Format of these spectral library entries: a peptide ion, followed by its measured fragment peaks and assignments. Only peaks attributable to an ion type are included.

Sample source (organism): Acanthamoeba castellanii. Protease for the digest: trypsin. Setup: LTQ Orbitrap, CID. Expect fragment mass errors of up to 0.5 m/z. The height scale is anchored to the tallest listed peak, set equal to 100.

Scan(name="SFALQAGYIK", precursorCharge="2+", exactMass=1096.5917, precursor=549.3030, msms=[(207.17, 47.6, "a2+"), (235.16, 38.5, "b2+"), (260.24, 13.7, "y2+"), (306.10, 41.5, "b3+"), (419.16, 22.5, "b4+"), (420.31, 4.6, "b4+ isotope"), (423.33, 24.7, "y3+"), (432.33, 9.2, "y8++"), (480.40, 15.5, "y4+"), (481.27, 5.2, "y4+ isotope"), (600.38, 7.2, "b6-H2O+"), (618.34, 6.5, "b6+"), (675.36, 12.2, "b7+"), (679.38, 58.0, "y6+"), (680.43, 24.2, "y6+ isotope"), (792.49, 44.4, "y7+"), (793.51, 18.5, "y7+ isotope"), (821.52, 5.1, "b8-NH3+"), (838.54, 10.9, "b8+"), (863.52, 100.0, "y8+"), (864.53, 24.9, "y8+ isotope"), (951.56, 14.1, "b9+"), (952.61, 6.6, "b9+ isotope")])
Confidence in the match: very high

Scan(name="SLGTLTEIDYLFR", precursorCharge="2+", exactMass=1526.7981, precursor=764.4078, msms=[(322.24, 24.6, "y2+"), (435.36, 17.0, "y3+"), (454.30, 12.4, "b5-H2O+"), (472.32, 14.8, "b5+"), (555.37, 22.0, "b6-H2O+"), (598.43, 39.6, "y4+"), (664.66, 23.2, "y11++"), (684.43, 29.5, "b7-H2O+"), (713.37, 80.1, "y5+"), (714.48, 16.9, "y5+ isotope"), (755.61, 86.3, "parent-H2O++"), (797.55, 13.5, "b8-H2O+"), (815.55, 9.7, "b8+"), (826.45, 60.1, "y6+"), (827.46, 31.3, "y6+ isotope"), (930.60, 18.6, "b9+"), (955.60, 86.8, "y7+"), (956.55, 35.5, "y7+ isotope"), (1056.57, 100.0, "y8+"), (1057.56, 38.8, "y8+ isotope"), (1093.67, 10.2, "b10+"), (1169.69, 36.8, "y9+"), (1170.58, 10.8, "y9+ isotope"), (1206.73, 11.2, "b11+"), (1327.62, 17.1, "y11+"), (1335.78, 14.9, "b12-H2O+"), (1353.66, 13.6, "b12+")])
Confidence in the match: very high

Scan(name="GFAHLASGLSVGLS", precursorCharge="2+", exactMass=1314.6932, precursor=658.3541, msms=[(357.21, 10.1, "y4-H2O+"), (358.22, 13.2, "y4-NH3+"), (462.33, 15.2, "y5+"), (526.29, 9.6, "b5+"), (549.49, 70.4, "b12++"), (597.41, 32.8, "b6+"), (605.84, 100.0, "b13++"), (632.30, 13.0, "y7+"), (649.17, 64.6, "parent-H2O++"), (684.42, 9.7, "b7+"), (854.53, 59.7, "b9+"), (855.49, 13.0, "b9+ isotope"), (941.45, 22.8, "b10+"), (1022.69, 17.4, "b11-H2O+ or y11-H2O+"), (1040.64, 43.9, "y11+"), (1041.64, 26.1, "y11+ isotope"), (1097.68, 25.9, "b12+"), (1098.74, 16.9, "b12+ isotope")])
Confidence in the match: very high

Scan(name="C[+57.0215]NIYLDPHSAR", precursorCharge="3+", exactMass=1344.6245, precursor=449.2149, msms=[(275.22, 9.1, "b2+"), (284.21, 100.0, "y5++"), (388.24, 5.8, "b3+"), (398.32, 4.4, "y7++"), (479.74, 4.9, "y8++"), (536.56, 9.8, "y9++"), (762.40, 3.3, "b6-NH3+"), (763.49, 2.1, "b6-NH3+ isotope"), (779.43, 16.5, "b6+"), (780.58, 5.4, "b6+ isotope")])
Confidence in the match: very high